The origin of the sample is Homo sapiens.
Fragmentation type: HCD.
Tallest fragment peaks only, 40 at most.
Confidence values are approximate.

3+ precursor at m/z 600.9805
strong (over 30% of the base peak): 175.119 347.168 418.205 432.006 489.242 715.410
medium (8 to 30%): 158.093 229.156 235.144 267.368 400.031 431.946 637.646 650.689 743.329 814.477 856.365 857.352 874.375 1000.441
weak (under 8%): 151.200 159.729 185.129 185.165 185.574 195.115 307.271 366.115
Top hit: QQLSNDGMLVILAAGDR, 99%
PTMs: none; Elemental formula: C75H129N23O26S; Error: -0.2 ppm; Matched intensity: 71%; Bond coverage: 8 of 16; Protein match: Cytokine-like nuclear factor N-PAC (GLYR1, Q49A26); Protein positions: 391-407; Species: Homo sapiens; Precursor neutral mass: 1799.920 Da
Peaks accounted for:
y1 175.12
y3 347.17
y4 418.21
y5 489.24
y7 715.41
y8 814.48
b7 743.33
b8 874.38
y1-NH3 158.09
b8-H2O 856.37
b8-NH3 857.35
internal LA 185.13